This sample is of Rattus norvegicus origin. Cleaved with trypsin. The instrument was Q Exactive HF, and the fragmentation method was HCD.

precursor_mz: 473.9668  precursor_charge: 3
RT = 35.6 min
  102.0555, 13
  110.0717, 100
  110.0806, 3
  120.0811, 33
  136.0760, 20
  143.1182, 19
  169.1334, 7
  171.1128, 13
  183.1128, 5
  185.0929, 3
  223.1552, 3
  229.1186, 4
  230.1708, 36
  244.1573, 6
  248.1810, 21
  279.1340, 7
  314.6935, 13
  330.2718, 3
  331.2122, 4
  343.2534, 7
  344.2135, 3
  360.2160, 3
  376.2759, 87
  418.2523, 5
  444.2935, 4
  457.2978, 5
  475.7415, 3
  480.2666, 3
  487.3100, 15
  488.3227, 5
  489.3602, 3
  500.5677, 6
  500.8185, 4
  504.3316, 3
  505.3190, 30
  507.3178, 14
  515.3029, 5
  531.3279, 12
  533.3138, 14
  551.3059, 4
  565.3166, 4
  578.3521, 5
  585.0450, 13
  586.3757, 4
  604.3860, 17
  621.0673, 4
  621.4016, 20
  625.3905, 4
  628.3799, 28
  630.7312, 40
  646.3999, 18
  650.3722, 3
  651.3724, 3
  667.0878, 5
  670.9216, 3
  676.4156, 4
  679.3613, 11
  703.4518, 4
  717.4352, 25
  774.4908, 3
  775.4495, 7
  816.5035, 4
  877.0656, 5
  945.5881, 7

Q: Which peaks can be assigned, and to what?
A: imm. E (102.0555); cleaved tag (230.1708); y1 (376.2759); y6²⁺ (444.2935); a3 (505.3190); b3-H2O (515.3029); b3 (533.3138); y3-H2O (586.3757); y3 (604.3860); b4-H2O (628.3799); b4 (646.3999); y4 (703.4518); b5 (717.4352); y5 (774.4908); b6 (816.5035)

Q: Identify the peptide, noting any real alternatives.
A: (+229.16)-TTTIAVEVK(+229.16) (strong)

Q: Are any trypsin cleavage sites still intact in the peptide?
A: There are none.